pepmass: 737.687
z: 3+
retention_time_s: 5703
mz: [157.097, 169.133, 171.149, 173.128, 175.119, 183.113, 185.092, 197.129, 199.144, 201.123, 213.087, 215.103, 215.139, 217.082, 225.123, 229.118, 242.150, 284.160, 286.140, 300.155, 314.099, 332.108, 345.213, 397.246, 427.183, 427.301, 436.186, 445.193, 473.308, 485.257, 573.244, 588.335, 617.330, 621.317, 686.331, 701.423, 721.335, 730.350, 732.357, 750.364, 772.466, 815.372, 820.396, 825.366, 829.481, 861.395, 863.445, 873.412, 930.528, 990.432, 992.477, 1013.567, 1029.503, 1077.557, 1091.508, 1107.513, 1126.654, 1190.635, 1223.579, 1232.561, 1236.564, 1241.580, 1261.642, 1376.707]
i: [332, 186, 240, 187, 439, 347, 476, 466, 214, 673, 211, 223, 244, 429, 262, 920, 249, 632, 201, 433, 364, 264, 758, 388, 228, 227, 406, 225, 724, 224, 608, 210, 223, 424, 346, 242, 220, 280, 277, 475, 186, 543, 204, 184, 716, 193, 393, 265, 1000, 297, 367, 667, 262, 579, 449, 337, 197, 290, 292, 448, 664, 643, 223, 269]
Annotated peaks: 436.186 y(3) +C(cam)EK, 573.244 y(4) +H, 686.331 y(5) +I, 815.372 y(6) +E, 1029.503 y(8) +TI, 1241.580 y(10) +PD, 185.092 b(2) +SP, 284.160 b(3) +V, 397.246 b(4) +L, 1223.579 y(10)-H2O, 157.097 a(2), 300.155 int(IEG)
Top candidate: SPVLIEGC(cam)NPDTIEIHC(cam)EK, 0.99
Mods: carbamidomethylation on C8 and carbamidomethylation on C17; Formula: C93H151N25O33S2; Monoisotopic mass: 2210.0348 Da; Explained intensity: 22%; Taxon: Schistosoma mansoni; Precursor neutral mass: 2210.039 Da

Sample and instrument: The sample is from Schistosoma mansoni. Sample conditions: material: male posterior third (back end); time: adult, 45 days after mouse infection; sex: male. Digested with trypsin.